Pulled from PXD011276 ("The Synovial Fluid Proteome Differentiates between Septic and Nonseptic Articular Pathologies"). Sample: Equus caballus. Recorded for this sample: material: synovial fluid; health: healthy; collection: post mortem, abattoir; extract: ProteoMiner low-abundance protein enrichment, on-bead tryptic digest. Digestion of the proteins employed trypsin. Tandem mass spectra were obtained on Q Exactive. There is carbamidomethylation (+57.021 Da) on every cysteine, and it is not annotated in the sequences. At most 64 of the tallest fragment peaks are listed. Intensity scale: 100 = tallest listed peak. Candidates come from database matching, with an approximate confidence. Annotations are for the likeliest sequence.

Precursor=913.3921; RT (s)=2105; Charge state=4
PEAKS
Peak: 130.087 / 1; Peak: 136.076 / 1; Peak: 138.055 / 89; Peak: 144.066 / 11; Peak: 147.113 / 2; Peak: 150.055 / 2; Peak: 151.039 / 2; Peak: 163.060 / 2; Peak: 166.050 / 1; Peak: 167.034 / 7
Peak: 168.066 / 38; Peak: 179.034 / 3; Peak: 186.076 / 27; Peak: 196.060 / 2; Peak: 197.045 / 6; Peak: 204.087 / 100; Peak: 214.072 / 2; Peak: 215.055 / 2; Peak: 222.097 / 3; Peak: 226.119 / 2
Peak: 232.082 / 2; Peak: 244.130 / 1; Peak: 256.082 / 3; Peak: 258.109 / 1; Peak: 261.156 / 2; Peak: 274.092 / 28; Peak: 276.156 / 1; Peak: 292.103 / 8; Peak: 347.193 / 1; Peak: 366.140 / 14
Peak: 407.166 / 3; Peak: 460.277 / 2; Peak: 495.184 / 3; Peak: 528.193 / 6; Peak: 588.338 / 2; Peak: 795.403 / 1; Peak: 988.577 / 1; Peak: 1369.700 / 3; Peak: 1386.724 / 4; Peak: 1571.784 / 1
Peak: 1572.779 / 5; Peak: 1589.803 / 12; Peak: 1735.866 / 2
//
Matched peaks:
147.113	y1
276.156	y2
347.193	y3
460.277	y4
588.338	y5
258.109	b2
130.087	y1-NH3
138.055	HexNAc fragment oxonium
144.066	HexNAc fragment oxonium
168.066	HexNAc-2H2O oxonium
186.076	HexNAc-H2O oxonium
204.087	HexNAc oxonium
274.092	NeuAc-H2O oxonium
292.103	NeuAc oxonium
366.140	HexHexNAc oxonium
528.193	Hex2HexNAc oxonium
795.403	Y1(2+)
1386.724	Y0
1589.803	Y1
1735.866	Y1+Fuc
First choice: QELN[Glycan:HexNAc5Hex5Fuc1NeuAc1]NSLQLAEK with an M+1 precursor
Assignment confidence: 90%
Molecular formula: C145H241N23O84 | Monoisotopic mass: 3648.5294 Da | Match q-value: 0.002 | Protein match: Clusterin (CLU, Q29482) | Residues: 325-336 | Organism: Equus caballus | Precursor neutral mass: 3649.539 Da (M+1 peak) | Stretches of unproven order: Q1-E2, L3-L7